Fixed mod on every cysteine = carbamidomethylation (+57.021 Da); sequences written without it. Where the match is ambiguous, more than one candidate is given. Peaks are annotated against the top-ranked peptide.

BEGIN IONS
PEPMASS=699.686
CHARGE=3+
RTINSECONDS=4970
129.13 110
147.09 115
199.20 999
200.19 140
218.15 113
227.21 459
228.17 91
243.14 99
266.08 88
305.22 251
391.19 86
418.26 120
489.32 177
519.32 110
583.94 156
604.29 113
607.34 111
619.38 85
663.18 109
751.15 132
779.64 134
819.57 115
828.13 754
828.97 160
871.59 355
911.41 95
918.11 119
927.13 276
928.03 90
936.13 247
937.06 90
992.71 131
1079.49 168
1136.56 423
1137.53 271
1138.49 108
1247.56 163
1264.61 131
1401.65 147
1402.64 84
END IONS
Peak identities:
a2	199.20
y16++	828.13
b2	227.21
y11	1136.56
y17++	871.59
y18-H2O++	927.13
y11 isotope	1137.53
y3	305.22
y18++	936.13
y5	489.32
y10	1079.49
y12-NH3	1247.56
y13	1401.65
y15++	779.64
y14++	751.15
y12	1264.61
y19++	992.71
y4	418.26
y1	147.09
y2	218.15
y6	604.29
y1-H2O	129.13
y8	911.41
y13 isotope	1402.64
Top hit: LLESPGVHQGPACFDALSAK - very strong, 99%
Modifications: only the fixed ones; Calculated mass: 2096.0361 Da; Share of listed intensity explained: 77%; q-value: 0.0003; Order taken from the database: P11-A12, C13-F14

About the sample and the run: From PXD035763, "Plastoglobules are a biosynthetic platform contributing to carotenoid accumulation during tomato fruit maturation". The sample derives from Solanum lycopersicum. Experimental condition: strain: Micro-Tom; material: fruit plastoglobules. Proteolysis: trypsin. For these measurements the instrument was Orbitrap Exploris 480. Fragment m/z values are accurate only to about 0.5.